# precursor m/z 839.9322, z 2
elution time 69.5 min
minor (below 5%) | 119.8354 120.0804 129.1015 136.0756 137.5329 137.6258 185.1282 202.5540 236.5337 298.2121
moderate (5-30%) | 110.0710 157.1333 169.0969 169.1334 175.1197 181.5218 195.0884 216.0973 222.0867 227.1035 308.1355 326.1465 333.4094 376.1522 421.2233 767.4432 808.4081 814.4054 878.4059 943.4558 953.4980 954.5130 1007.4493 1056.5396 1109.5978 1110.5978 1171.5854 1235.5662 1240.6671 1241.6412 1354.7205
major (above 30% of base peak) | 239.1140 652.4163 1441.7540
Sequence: THSIMGVADDPGILPR
Assignment confidence: 0.90
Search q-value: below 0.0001
Precursor neutral mass: 1677.850 Da
Order not shown by the fragments: T1-H2, I4-M5, G6-D9, P11-P15
Identified fragments: y1 at 175.12 | y6 at 652.42 | y7 at 767.44 | y11 at 1109.60 | b2 at 239.11 | b3 at 326.15 | b3-H2O at 308.14 | b4-H2O at 421.22 | imm. H at 110.07
Probably co-isolated: AILM[Oxidation]DLEPGTM[Oxidation]DSVR/2 at m/z 840.40, with b2 at 185.13 | b3 at 298.21 | y8 at 878.41 | y9 at 1007.45 | y11 at 1235.57

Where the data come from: Source organism: Toxoplasma gondii ME49. Sample details: strain: ME49; extract: in-gel tryptic digest. For digestion, trypsin was used. Acquisition was done on Orbitrap Eclipse.